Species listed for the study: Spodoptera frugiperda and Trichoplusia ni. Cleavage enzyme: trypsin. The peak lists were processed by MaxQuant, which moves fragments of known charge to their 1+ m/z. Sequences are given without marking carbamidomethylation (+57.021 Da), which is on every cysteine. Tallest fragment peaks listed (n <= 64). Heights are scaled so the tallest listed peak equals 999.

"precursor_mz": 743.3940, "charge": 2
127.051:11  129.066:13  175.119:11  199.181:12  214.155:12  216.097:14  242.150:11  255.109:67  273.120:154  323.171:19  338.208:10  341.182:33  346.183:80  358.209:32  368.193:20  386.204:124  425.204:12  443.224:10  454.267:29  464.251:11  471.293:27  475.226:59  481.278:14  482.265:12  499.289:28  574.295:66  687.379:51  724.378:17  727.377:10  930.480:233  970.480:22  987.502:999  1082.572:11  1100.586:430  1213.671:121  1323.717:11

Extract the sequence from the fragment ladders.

Precursor m/z = 743.3940, charge = 2+, neutral mass = 1484.773 Da.

The y ladder begins at 19.018 (water plus a proton) and is read from the C-terminus:
y1 175.119: +156.101 = R
y(n) 346.183: +171.064 = possibly G + N
y(n) 475.226: +129.043 = E
y(n) 574.295: +99.069 = V
y(n) 687.379: +113.084 = L/I
y(n) 930.480: +243.101 = possibly D + Q, or E + N, or G + W
y(n) 987.502: +57.022 = G
y(n) 1100.586: +113.084 = L/I
y(n) 1213.671: +113.085 = L/I
Last y ion to MH+: 272.11 = a stretch of undetermined residues

b-ion series, N-terminus onward, starting at 1.007 (a proton):
b(n) 273.120: +272.113 = a stretch of undetermined residues
b(n) 386.204: +113.084 = L/I
b(n) 499.289: +113.085 = L/I

The steps fix {272.113}LLG{243.101}LVE{171.064}R, where a mass stands for residues that they leave open. Leu and Ile weigh the same, so both are written L.

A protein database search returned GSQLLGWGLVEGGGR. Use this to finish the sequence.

GSQ weighs 272.112, for the gap of 272.113.
WG weighs 243.101, for the gap of 243.101.
GGG weighs 171.064, for the gap of 171.064.
Its calculated mass is 1484.774 Da, and the precursor gives 1484.773.

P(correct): 99%
Assignments: [(175.119, "y1"), (346.183, "y4"), (475.226, "y5"), (574.295, "y6"), (687.379, "y7"), (930.480, "y9"), (987.502, "y10"), (1100.586, "y11"), (1213.671, "y12"), (273.120, "b3"), (386.204, "b4"), (499.289, "b5"), (727.377, "y8-NH3"), (970.480, "y10-NH3"), (1082.572, "y11-H2O"), (1323.717, "y13-H2O"), (127.051, "b2-H2O"), (255.109, "b3-H2O"), (368.193, "b4-H2O"), (481.278, "b5-H2O"), (482.265, "b5-NH3"), (724.378, "b7-H2O"), (358.209, "a4"), (471.293, "a5"), (214.155, "internal QL-CO"), (216.097, "internal SQ"), (242.150, "internal QL")]